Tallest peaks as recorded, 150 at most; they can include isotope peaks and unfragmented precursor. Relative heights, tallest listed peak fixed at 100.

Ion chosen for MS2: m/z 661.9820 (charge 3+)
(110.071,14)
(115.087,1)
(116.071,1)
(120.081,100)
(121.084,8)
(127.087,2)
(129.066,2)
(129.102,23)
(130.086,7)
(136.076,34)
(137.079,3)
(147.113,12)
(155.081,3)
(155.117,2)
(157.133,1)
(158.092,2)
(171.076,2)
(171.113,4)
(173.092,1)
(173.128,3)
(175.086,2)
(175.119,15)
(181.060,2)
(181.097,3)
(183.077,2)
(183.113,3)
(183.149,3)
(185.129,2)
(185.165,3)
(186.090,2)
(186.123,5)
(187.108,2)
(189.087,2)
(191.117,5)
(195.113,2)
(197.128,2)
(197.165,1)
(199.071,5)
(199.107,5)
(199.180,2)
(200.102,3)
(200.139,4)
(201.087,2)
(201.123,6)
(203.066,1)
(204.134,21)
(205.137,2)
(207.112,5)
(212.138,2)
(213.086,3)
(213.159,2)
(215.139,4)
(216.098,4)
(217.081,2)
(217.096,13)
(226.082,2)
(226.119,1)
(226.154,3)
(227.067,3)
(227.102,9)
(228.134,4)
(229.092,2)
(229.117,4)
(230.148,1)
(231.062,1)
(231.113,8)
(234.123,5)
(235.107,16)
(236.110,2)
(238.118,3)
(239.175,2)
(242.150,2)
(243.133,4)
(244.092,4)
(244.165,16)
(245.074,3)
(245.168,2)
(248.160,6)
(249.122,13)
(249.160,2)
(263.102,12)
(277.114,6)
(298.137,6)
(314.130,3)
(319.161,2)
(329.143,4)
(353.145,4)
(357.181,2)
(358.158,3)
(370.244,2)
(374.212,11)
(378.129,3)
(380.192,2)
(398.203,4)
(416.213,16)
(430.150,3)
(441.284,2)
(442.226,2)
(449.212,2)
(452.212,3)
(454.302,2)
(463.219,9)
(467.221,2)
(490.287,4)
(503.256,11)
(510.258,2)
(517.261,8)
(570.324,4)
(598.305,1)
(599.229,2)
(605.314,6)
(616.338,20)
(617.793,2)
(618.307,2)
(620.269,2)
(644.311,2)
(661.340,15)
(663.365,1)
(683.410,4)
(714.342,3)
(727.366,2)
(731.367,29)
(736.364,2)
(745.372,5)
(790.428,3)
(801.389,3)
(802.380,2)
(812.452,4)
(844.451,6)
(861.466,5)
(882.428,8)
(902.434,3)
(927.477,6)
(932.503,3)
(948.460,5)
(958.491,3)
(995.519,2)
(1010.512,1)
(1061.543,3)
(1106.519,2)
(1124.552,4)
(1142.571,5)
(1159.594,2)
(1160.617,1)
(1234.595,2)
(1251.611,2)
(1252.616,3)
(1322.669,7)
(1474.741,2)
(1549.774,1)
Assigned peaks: 147.113 -> y1 +K, 204.134 -> y2 +G, 319.161 -> y3 +D, 416.213 -> y4 +P, 517.261 -> y5 +T, 745.372 -> y7 +EV, 882.428 -> y8 +H, 995.519 -> y9 +I, 1124.552 -> y10 +E, 1252.616 -> y11 +Q, 1549.774 -> y14 +PTV, 263.102 -> b2 +FD, 378.129 -> b3 +D, 129.102 -> y1-18, 130.086 -> y1-17, 186.123 -> y2-18, 187.108 -> y2-17, 398.203 -> y4-18, 727.366 -> y7-18, 1234.595 -> y11-18, 235.107 -> a2, 380.192 -> EIH internal, 467.221 -> HEVT internal, 110.071 -> Imm-H, 120.081 -> Imm-F, 121.084 -> Imm-F iso1, 205.137 -> y2 iso1, 236.110 -> a2 iso1
Peptide: FDDGPTVQEIHEVTPDGK
ID confidence: confident
Modifications: none | Formula: C86H130N22O32 | Calculated monoisotopic mass: 1982.9222 Da | Bond coverage: 13 of 17 | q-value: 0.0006 | Neutral mass: 1982.924 Da | Order not shown by the fragments: F1-D2, P5-V7, E12-V13

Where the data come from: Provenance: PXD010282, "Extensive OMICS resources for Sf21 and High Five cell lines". The study's record names Spodoptera frugiperda and Trichoplusia ni. Peptides were generated by digestion with trypsin. Where isotope peaks gave a fragment's charge, it was converted to its singly charged m/z.